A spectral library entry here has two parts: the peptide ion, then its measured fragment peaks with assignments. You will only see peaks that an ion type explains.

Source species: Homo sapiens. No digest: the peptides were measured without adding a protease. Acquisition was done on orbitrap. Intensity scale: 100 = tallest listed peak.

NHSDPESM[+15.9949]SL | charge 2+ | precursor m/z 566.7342
86.0969 81 (L/I immonium)
102.0556 20 (E immonium)
110.0719 20 (H immonium)
132.1023 53 (y1)
201.1240 59 (y2-H2O)
217.0654 12 (int SM[+15.9949]-H2O)
219.1346 100 (y2)
227.1024 9 (int PE)
235.0761 65 (int SM[+15.9949])
252.1102 73 (b2)
322.1100 7 (b3-NH3)
339.1417 21 (b3)
348.1592 8 (y3-H2O)
437.1467 33 (b4-NH3)
454.1674 100 (b4)
663.2379 11 (b6-NH3)
680.2623 76 (b6)
749.2848 87 (b7-H2O)
767.2937 29 (b7)
914.3190 25 (b8)
Est. probability: 99%

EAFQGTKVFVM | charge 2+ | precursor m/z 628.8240
101.0709 7 (Q immonium)
102.0553 3 (a1)
104.0532 11 (M immonium)
120.0814 100 (F immonium)
150.0587 38 (y1)
173.0933 14 (a2)
201.0877 20 (b2)
219.1494 6 (int VF-CO)
247.1433 8 (int VF)
249.1276 13 (y2)
276.1346 11 (int FQ)
347.1743 3 (int AFQ)
348.1600 2 (b3)
386.2427 5 (int GTKV)
762.3736 3 (b7)
781.4341 8 (y7)
843.4299 8 (b8-H2O)
861.4528 9 (b8)
1008.5179 9 (b9)
Est. probability: 99%